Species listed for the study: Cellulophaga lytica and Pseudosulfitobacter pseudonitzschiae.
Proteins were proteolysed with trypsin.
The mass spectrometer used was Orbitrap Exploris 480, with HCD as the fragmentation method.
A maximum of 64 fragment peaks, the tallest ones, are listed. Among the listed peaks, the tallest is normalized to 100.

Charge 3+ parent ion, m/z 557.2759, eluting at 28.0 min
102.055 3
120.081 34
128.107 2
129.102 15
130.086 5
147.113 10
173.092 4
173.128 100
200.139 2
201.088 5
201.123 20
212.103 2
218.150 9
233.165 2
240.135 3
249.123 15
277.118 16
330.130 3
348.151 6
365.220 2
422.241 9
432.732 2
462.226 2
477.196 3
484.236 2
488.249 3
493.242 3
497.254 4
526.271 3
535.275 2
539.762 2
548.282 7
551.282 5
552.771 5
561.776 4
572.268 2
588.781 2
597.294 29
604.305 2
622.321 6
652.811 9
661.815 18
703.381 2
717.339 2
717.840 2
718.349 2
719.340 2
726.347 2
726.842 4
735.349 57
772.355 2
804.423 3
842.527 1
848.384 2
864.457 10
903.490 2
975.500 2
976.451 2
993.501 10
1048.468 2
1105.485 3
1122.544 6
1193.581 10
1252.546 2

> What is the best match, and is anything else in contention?
SLFEAEEKNAEGFAK (prob. 0.99)

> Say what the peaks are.
102.055 = imm E, 120.081 = imm F, 129.102 = y1-H2O, 130.086 = y1-NH3, 147.113 = y1, 173.092 = internal EA-CO, 173.128 = a2, 200.139 = y2-H2O, 201.088 = internal EA, 201.123 = b2, 218.150 = y2, 249.123 = internal FE-CO, 277.118 = internal FE, 330.130 = internal EAE, 365.220 = y3, 422.241 = y4, 432.732 = y8(2+), 477.196 = internal FEAE, 488.249 = y9-H2O(2+), 497.254 = y9(2+), 551.282 = y5, 552.771 = y10-H2O(2+), 561.776 = y10(2+), 588.781 = y11-NH3(2+), 597.294 = y11(2+), 604.305 = y6-H2O, 622.321 = y6, 652.811 = y12-H2O(2+), 661.815 = y12(2+), 718.349 = y7-H2O, 719.340 = y7-NH3, 726.347 = y13-H2O(2+), 726.842 = b13(2+), 735.349 = y13(2+), 864.457 = y8, 993.501 = y9, 1122.544 = y10, 1193.581 = y11

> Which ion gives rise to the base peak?
The identity of the m/z 173.128 peak is a2: the first 2 residues (SL), charge 1+, minus CO.